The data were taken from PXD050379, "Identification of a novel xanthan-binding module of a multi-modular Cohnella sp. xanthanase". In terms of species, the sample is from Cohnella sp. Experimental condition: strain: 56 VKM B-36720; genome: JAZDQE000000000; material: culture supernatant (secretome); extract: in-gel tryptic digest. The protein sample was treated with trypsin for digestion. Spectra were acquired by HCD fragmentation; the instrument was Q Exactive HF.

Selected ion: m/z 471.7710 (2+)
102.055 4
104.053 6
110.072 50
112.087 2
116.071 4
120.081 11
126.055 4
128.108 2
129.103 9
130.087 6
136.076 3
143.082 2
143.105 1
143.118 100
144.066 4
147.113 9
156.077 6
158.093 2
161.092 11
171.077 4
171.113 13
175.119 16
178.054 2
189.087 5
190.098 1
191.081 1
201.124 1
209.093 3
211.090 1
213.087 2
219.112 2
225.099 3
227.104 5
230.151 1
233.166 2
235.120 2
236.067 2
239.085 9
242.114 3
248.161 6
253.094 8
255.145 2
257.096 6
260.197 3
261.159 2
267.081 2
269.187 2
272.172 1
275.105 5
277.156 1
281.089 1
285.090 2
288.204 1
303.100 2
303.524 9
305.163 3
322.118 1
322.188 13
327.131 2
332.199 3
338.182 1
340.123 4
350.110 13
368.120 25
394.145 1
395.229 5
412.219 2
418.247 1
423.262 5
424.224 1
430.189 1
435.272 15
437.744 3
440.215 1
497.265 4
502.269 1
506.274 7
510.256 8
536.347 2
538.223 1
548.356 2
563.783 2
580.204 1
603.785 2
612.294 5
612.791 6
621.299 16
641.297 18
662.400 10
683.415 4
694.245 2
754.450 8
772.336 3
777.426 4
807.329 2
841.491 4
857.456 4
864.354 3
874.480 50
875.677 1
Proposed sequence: TSAFIYLK
Conf.: highly likely
Mass error: +5.5 ppm; Intensity explained: 13%; Cleavages seen: 7 of 7; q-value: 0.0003; Measured neutral mass: 941.527 Da; Order taken from the database: none
Explained peaks:
ion	m/z
y1	147.113
y2	260.197
y3	423.262
y4	536.347
y5	683.415
y6	754.450
y7	841.491
b2	189.087
y1-H2O	129.103
y1-NH3	130.087
b2-H2O	171.077
b3-H2O	242.114
b5-H2O	502.269
a2	161.092
Imm-F	120.081
Imm-Y	136.076
Apparently also in the isolation window: GLDDHPDNLLFR (3+), giving b2 171.113, y1 175.119, y2 322.188, y3 435.272, b5 538.223, y4 548.356, y5 662.400, y6 777.426, b8 864.354, y7 874.480